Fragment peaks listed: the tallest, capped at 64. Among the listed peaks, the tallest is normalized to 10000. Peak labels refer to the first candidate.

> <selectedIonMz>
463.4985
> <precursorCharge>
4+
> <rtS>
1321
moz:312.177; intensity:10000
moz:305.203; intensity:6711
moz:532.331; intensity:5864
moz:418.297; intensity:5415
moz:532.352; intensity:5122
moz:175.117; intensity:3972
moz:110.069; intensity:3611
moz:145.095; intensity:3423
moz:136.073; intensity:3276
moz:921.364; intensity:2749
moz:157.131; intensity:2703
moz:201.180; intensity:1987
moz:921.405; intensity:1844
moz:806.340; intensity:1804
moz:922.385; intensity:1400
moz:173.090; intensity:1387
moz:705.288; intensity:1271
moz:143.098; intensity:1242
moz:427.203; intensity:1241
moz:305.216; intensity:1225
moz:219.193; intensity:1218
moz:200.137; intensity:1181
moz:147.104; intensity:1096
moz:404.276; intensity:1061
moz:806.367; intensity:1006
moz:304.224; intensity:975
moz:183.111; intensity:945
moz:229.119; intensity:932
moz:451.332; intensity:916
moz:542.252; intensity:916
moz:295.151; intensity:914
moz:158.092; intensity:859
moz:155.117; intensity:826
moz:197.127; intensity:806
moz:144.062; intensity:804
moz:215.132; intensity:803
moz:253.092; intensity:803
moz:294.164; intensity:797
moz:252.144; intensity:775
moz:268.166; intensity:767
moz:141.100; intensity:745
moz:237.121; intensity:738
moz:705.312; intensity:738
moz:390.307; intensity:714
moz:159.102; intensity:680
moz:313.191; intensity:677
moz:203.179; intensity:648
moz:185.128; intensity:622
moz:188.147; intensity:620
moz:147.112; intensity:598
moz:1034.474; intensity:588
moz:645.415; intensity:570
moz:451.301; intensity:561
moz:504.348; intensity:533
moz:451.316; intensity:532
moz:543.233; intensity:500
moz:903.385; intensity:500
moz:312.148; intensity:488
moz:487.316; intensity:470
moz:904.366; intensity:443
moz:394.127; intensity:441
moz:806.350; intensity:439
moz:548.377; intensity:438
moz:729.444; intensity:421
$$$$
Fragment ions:
110.069 Imm-H
145.095 internal-TA-CO
158.092 y1-NH3+
173.090 internal-TA
175.117 y1+
185.128 internal-AI
229.119 internal-ID
253.092 internal-DH
294.164 y2-H2O+
295.151 y2-NH3+
312.177 y2+
390.307 a1+
418.297 b1+
427.203 y3+
504.348 a2+
532.331 b2+
645.415 b3+
705.288 y5+
729.444 b4-NH3+
806.340 y6+
921.364 y7+
1034.474 y8+
Interpretation: [iTRAQ8plex]-LNITAIDTYDDHR
Probability: 99%
Explained intensity: 49%; Bond coverage: 10 of 12; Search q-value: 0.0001; Precursor neutral mass: 1849.965 Da; Stretches of unproven order: T4-A5, Y9-D10

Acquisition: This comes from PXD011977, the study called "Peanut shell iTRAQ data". Source organism: Arachis hypogaea. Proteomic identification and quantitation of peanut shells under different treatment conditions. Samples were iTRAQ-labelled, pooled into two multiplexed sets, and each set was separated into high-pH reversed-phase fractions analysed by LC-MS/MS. The sample: run type: fraction series; material: shell; extract: high-pH reversed-phase peptide fraction; itraq channels: mixed treatment conditions. Protease used: trypsin. Instrument: TripleTOF 5600.